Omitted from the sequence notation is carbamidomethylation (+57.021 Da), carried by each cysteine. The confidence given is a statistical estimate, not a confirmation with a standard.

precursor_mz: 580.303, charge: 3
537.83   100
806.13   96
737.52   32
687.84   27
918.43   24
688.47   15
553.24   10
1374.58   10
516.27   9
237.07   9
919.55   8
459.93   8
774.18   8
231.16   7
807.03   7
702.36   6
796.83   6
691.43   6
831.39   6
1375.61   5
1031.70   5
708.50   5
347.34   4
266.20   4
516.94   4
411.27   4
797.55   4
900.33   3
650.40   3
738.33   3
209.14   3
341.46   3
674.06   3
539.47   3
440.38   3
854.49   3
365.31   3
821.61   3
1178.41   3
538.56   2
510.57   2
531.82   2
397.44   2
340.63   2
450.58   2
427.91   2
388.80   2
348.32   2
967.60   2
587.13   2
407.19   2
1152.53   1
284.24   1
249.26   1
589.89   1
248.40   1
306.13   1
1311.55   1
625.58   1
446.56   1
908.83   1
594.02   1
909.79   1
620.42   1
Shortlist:
1. KHVPVFISEDM(+15.99)VGHK (almost certain)
Modified residues: oxidation on M11
Cleavages seen: 9 of 14
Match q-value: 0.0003
Source protein: Small ribosomal subunit protein uS19 (rpsS, P21476)
Protein positions: 56-70
Organism: Bacillus subtilis
Residues whose order the peaks leave open: P4-F6, D10-M11, V12-G13, H14-K15
Ion assignments: 537.83 (y14(3+)) | 806.13 (y14(2+)) | 737.52 (y13(2+)) | 687.84 (y12(2+)) | 918.43 (y8) | 1374.58 (y12) | 516.27 (y9(2+)) | 919.55 (y8+i) | 459.93 (y8(2+)) | 702.36 (y6) | 831.39 (y7) | 1375.61 (y12+i) | 708.50 (b6) | 347.34 (b3-H2O) | 411.27 (b7(2+)) | 650.40 (b11(2+)) | 440.38 (y4) | 365.31 (b3) | 821.61 (b7) | 284.24 (y2)

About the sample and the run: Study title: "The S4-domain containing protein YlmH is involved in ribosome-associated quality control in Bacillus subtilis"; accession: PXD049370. The specimen is from Bacillus subtilis subsp. subtilis str. 168. Sample details: strain: 168; material: cells; medium: LB; extract: anti-FLAG affinity pull-down, in-gel tryptic digest. The sample was digested using trypsin. The spectra were recorded on Q Exactive Plus. Fragment m/z values are accurate only to about 0.5.